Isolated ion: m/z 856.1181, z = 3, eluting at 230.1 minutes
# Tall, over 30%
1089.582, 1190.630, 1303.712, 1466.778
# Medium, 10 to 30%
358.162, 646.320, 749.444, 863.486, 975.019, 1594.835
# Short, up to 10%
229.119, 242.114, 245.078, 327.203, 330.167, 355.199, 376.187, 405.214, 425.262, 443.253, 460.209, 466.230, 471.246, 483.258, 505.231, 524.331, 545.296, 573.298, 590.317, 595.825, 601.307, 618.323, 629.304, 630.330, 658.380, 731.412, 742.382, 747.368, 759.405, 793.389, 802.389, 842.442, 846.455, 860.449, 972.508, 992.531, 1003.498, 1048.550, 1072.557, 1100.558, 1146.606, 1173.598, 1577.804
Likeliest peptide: IDELFPSGLQYITPENPQVHLR (0.99)
Calculated mass: 2565.3227 Da
Error: +3.8 ppm
Source protein: poly(ADP-ribose) glycohydrolase (TGRH88_033050, A0A7J6K6U7)
Order taken from the database: I1-D2, P6-L9, P17-Q18, H20-R22
Ion assignments: 425.262: y3, 524.331: y4, 749.444: y6, 863.486: y7, 992.531: y8, 1089.582: y9, 545.296: y9++, 1190.630: y10, 1303.712: y11, 1466.778: y12, 1594.835: y13, 975.019: y17++, 1048.550: y18++, 229.119: b2, 358.162: b3, 471.246: b4, 972.508: b9, 1100.558: b10, 846.455: y7-NH3, 1072.557: y9-NH3, 1173.598: y10-NH3, 1577.804: y13-NH3, 330.167: a3, 443.253: a4, 242.114: int(PSG), 245.078: int(DE), 355.199: int(PSGL), 405.214: int(LQY), 483.258: int(PSGLQ), 505.231: int(DELF), 646.320: int(PSGLQY)

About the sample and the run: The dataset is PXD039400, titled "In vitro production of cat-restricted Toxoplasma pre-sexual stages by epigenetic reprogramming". Species in the dataset: Homo sapiens and Toxoplasma gondii RH. Infected human fibroblasts were lysed in cell lysis buffer. Proteins were stacked on a NuPAGE gel and digested in-gel with trypsin. NanoLC-MS/MS used a 200 cm µPAC column, a 360-min gradient and a Q Exactive HF. Recorded for this sample: strain: RH AP2XII-1 mAID / AP2XI-2 mAID; material: infected human foreskin fibroblast cells; genotype: AP2XII-1 and AP2XI-2 conditional double knockdown (auxin-inducible degron); treatment: indole-3-acetic acid (AP2 depletion); time: 48 h; medium: DMEM with 10% fetal bovine serum. enzyme=trypsin. Mass spectrometer used: Q Exactive HF.